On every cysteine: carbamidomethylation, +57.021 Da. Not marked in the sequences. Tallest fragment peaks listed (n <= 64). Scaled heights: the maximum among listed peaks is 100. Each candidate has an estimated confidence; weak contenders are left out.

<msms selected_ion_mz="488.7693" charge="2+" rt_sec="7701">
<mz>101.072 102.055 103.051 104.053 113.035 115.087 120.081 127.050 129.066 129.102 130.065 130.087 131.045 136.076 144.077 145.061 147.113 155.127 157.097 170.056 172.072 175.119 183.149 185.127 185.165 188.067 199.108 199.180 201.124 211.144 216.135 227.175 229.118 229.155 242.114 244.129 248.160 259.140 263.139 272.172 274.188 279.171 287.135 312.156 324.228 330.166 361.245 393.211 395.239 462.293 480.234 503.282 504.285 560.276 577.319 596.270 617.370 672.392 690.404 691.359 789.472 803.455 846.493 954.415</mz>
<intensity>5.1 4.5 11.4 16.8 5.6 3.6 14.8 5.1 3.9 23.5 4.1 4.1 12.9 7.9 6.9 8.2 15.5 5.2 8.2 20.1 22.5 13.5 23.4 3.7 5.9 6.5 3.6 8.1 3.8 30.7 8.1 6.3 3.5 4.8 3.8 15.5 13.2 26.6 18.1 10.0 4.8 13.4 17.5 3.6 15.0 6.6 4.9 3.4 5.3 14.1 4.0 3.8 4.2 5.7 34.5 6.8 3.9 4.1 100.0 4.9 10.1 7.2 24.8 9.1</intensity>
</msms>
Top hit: [+43.0058]-SGVLDTLTK (confidence 0.99)
Precursor error: +0.4 ppm
Matched intensity: 51%
Bonds covered: 8 of 8
Protein: c-Myc-binding protein (MYCBP, Q99417)
Species: Homo sapiens
Order taken from the database: none
Matched peaks: a1 at 103.051; y1-H2O at 129.102; y1-NH3 at 130.087; b1 at 131.045; y1 at 147.113; GV internal at 157.097; b2-H2O at 170.056; b2 at 188.067; LD-CO internal at 201.124; LD internal at 229.118; y2 at 248.160; a3 at 259.140; b3 at 287.135; LDT-H2O internal at 312.156; LDT internal at 330.166; y3 at 361.245; y7++ at 395.239; y4 at 462.293; y5 at 577.319; y6-H2O at 672.392; y6 at 690.404; y7 at 789.472; y8 at 846.493

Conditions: The sample was sourced from Homo sapiens. The sample: material: cells; strain: 143B.TK- and its rho0 derivative (mixed); method: SILAC labelling, Q Exactive; silac mix: rho0 cells versus parental 143B.TK- cells. Protease for the digest: trypsin. Fragmentation method: HCD.